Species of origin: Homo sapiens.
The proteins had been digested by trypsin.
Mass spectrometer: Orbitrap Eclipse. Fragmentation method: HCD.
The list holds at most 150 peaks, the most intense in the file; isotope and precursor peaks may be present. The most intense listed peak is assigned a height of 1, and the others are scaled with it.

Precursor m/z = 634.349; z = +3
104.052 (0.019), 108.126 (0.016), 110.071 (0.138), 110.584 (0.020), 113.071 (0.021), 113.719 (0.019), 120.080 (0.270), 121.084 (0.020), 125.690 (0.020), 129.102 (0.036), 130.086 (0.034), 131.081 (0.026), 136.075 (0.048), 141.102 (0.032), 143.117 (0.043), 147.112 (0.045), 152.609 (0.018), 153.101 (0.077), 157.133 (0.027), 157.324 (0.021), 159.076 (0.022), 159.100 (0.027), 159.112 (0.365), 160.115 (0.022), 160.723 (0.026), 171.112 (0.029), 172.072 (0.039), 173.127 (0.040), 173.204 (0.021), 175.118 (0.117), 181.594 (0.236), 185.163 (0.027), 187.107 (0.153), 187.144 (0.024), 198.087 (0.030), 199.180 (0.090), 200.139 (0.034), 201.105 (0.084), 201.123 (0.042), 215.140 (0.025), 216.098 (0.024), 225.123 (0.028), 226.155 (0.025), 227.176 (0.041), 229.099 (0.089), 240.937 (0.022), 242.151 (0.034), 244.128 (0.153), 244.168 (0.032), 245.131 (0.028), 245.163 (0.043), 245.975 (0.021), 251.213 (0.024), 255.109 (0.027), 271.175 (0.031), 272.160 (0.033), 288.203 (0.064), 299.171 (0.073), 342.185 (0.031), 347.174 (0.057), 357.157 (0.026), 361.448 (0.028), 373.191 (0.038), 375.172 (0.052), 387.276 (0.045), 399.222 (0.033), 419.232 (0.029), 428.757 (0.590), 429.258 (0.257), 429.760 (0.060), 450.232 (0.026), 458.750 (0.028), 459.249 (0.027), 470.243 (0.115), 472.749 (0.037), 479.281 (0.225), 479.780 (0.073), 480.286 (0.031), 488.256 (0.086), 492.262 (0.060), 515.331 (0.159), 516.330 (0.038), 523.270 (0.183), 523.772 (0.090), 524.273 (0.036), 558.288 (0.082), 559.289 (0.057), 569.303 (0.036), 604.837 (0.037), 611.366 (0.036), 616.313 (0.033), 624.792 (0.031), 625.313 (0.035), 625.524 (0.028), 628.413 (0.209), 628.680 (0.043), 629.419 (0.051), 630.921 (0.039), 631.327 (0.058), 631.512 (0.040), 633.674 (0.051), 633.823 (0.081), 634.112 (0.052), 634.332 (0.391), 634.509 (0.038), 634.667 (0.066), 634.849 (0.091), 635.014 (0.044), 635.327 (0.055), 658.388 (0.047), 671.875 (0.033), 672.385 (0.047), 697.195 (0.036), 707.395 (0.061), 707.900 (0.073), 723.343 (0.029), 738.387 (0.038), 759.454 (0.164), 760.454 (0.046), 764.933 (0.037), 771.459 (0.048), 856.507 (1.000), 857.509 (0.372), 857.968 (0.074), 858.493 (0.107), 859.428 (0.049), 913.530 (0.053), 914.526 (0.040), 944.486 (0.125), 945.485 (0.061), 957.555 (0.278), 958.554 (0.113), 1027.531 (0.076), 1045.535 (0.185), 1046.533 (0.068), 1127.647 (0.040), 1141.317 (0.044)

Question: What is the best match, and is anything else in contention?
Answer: SVGMIAGGTGITPMLQVIR 99%

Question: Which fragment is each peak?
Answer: 175.118 = y1 +R, 288.203 = y2 +I, 387.276 = y3 +V, 515.331 = y4 +Q, 628.413 = y5 +L, 759.454 = y6 +M, 856.507 = y7 +P, 428.757 = y7++, 957.555 = y8 +T, 479.281 = y8++, 1127.647 = y10 +GI, 671.875 = y13++ +GGT, 707.395 = y14++ +A, 857.968 = y17++ +GMI, 187.107 = b2 +SV, 244.128 = b3 +G, 375.172 = b4 +M, 488.256 = b5 +I, 616.313 = b7 +AG, 944.486 = b11, 1045.535 = b12 +T, 271.175 = y2-NH3, 357.157 = b4-H2O, 470.243 = b5-H2O, 1027.531 = b12-H2O, 159.112 = a2, 347.174 = a4, 628.680 = precursor-NH3+++, 131.081 = internal GT-CO, 143.117 = internal GI-CO, 159.076 = internal GT, 171.112 = internal GI, 187.144 = internal IT-CO, 198.087 = internal GGT-H2O, 201.105 = internal PM-CO, 215.140 = internal IT, 216.098 = internal GGT, 229.099 = internal PM, 242.151 = internal LQ, 245.131 = internal MI, 272.160 = internal TGI, 299.171 = internal IAGG, 342.185 = internal PML, 373.191 = internal MLQ, 104.052 = immonium M, 160.115 = a2 13C, 429.258 = y7++ 13C, 429.760 = y7++ 13C2, 479.780 = y8++ 13C, 480.286 = y8++ 13C2, 516.330 = y4 13C, 629.419 = y5 13C, 707.900 = y14++ 13C, 760.454 = y6 13C, 857.509 = y7 13C, 945.485 = b11 13C, 958.554 = y8 13C, 1046.533 = b12 13C

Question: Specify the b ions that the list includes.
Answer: b2, b3, b4, b5, b7, b11 and b12.

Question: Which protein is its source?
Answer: NADH-cytochrome b5 reductase 3 (CYB5R3, P00387), residues 174 to 192.

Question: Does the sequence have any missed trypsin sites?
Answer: Zero missed sites.